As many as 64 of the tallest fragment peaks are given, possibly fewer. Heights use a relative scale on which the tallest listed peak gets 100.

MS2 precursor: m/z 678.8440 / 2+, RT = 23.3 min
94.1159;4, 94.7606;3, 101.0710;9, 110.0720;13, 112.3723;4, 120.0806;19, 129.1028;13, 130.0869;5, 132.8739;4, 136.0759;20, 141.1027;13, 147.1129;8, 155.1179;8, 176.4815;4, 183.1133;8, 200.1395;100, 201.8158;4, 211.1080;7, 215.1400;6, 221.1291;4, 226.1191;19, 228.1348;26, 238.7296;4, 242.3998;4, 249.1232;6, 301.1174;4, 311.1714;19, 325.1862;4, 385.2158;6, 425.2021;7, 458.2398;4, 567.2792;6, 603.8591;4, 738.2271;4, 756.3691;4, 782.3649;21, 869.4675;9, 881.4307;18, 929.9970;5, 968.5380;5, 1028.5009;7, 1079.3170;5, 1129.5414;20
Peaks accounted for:
y(1)+ +K: 147.1129
y(3)+ +YD: 425.2021
y(5)+ +AA: 567.2792
y(7)+ +SQ: 782.3649
y(8)+ +V: 881.4307
y(9)+ +F: 1028.5009
y(10)+ +T: 1129.5414
b(2)+ +NI: 228.1348
y(1)-H2O+: 129.1028
y(1)-NH3+: 130.0869
b(2)-NH3+: 211.1080
b(3)-H2O+: 311.1714
b(4)-H2O+: 458.2398
a(2)+: 200.1395
int IT: 215.1400
int TF-CO: 221.1291
int TF: 249.1232
immonium Q: 101.0710
immonium F: 120.0806
immonium Y: 136.0759
Best match: NITFVSQAAYDK
Conf.: very strong
Molecular formula: C61H93N15O20 | Monoisotopic mass: 1355.6721 Da | Intensity explained: 69% | Cleavages seen: 7 of 11 | Taxon: Helicobacter pylori | Precursor neutral mass: 1355.673 Da | Peptide ends: one end was not made by the enzyme | Order not fixed by the main ion series: N1-I2, S6-Q7, Y10-D11

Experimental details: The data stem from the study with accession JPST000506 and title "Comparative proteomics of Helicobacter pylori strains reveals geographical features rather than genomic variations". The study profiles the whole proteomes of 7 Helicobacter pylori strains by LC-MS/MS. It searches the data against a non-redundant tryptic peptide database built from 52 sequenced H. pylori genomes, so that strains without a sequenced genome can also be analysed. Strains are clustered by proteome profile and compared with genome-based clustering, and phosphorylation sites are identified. Digest: trypsin.